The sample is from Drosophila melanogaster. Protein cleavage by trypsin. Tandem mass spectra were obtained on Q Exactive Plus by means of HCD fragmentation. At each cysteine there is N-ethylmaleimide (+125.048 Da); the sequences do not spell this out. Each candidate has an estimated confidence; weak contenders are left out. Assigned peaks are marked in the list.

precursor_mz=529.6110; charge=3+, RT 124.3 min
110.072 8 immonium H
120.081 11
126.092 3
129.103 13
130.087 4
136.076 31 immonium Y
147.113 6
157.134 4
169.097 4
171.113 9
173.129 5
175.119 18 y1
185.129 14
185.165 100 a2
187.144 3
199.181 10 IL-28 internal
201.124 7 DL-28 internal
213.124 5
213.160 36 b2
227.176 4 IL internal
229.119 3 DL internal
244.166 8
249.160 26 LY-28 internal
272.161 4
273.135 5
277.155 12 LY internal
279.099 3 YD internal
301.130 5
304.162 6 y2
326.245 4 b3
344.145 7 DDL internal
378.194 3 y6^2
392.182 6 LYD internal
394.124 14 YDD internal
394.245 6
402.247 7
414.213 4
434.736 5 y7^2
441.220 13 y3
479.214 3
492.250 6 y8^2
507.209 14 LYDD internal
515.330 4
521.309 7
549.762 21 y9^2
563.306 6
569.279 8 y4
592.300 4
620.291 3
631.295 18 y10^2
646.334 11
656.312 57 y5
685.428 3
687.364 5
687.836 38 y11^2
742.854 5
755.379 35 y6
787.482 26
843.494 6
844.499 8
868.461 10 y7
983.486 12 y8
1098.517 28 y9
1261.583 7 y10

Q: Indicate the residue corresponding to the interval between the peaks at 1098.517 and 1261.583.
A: Gap of 163.066 observed, consistent with residue mass 163.063 for tyrosine (Y).

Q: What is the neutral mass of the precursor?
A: Using (m/z − 1.00728) × 3, the mass is 1585.811 Da.

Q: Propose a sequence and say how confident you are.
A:
- VILYDDLVSQHER (confidence 99%)

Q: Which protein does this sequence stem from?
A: Kinesin-like kinetochore motor protein CENP-meta (cmet, Q9NCG0), residues 1595 to 1607.

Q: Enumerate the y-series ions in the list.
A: y1, y2, y3, y4, y5, y6, y7, y8, y9, y10 and y11.

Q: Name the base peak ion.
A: The signal at m/z 185.165 corresponds to a2, namely the first 2 residues (VI), charge 1+, minus CO.

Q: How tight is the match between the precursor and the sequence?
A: The mass error is +0.7 ppm, as the calculated m/z is 529.6106.